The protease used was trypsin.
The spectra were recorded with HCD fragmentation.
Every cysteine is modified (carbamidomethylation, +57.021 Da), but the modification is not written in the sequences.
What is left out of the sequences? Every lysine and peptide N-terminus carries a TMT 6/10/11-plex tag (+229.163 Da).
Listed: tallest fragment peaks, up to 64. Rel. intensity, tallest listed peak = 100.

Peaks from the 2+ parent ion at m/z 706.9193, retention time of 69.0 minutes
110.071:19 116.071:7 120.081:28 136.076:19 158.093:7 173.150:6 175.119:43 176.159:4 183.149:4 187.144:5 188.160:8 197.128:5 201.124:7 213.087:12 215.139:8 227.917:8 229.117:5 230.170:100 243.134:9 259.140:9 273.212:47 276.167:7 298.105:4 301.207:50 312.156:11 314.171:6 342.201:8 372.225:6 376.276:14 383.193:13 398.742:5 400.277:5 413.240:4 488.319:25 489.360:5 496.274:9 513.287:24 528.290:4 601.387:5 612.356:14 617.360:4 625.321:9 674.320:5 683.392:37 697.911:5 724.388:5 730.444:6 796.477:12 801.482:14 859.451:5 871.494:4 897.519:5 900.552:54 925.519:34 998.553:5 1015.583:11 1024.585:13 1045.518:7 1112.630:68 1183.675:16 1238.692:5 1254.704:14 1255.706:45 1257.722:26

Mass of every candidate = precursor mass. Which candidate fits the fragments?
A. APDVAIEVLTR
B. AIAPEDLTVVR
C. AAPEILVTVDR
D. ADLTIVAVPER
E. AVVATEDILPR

A
Looking at matched b and y ions, we get 16 for A, 3 for B, 3 for C, 3 for D and 4 for E.

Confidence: high
Fragment ions: 158.093 y1-NH3, 175.119 y1, 187.144 int. LT-CO, 197.128 int. LT-H2O, 201.124 int. EV-CO, 213.087 int. PD, 215.139 int. LT, 229.117 int. EV, 230.170 tag ion, 243.134 int. IE, 259.140 y2-NH3, 273.212 a1, 276.167 y2, 301.207 b1, 312.156 int. PDV, 314.171 int. AIE, 342.201 int. IEV, 372.225 y3-NH3, 383.193 int. PDVA, 413.240 int. VAIE, 488.319 y4, 496.274 int. PDVAI, 513.287 b3, 612.356 b4, 617.360 y5, 625.321 int. PDVAIE, 683.392 b5, 697.911 precursor-H2O 2+, 730.444 y6, 796.477 b6, 801.482 y7, 897.519 a7, 900.552 y8, 925.519 b7, 998.553 y9-NH3, 1015.583 y9, 1024.585 b8, 1112.630 y10